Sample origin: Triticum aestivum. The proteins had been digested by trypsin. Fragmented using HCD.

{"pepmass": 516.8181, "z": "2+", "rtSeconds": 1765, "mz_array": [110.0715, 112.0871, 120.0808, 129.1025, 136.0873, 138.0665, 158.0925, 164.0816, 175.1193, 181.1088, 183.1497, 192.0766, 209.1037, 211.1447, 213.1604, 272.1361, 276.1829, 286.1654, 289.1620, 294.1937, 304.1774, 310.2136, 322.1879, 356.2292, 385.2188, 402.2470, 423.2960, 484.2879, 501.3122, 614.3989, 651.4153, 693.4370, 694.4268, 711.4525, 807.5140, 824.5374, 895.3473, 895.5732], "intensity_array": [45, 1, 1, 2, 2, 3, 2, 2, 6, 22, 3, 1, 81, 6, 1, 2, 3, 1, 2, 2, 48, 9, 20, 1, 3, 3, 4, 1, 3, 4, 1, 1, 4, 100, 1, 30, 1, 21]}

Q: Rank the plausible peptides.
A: HAIPIVIGGR (secure, 99%)

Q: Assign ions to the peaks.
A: 110.0715 is immonium H, 112.0871 is immonium R-NH3, 158.0925 is y1-NH3+, 175.1193 is y1+, 181.1088 is a2+, 183.1497 is int. IP-CO, 209.1037 is b2+, 211.1447 is int. IP, 213.1604 is int. IV, 272.1361 is y3-NH3+, 289.1620 is y3+, 294.1937 is a3+, 304.1774 is b3-H2O+, 310.2136 is int. PIV, 322.1879 is b3+, 356.2292 is y7++, 385.2188 is y4-NH3+, 402.2470 is y4+, 423.2960 is int. IPIV, 484.2879 is y5-NH3+, 501.3122 is y5+, 614.3989 is y6+, 694.4268 is y7-NH3+, 711.4525 is y7+, 807.5140 is y8-NH3+, 824.5374 is y8+, 895.5732 is y9+

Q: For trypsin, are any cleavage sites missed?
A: It has none.

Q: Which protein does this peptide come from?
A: RNA helicase (CFC21_080232, A0A9R1L2T1), residues 206 to 215 (not unique: other genes encoding it, 3).

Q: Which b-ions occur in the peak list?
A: b2 and b3.

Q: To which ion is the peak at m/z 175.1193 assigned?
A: The annotation at m/z 175.1193 is y1+, which stands for the last residue (R), charge 1+.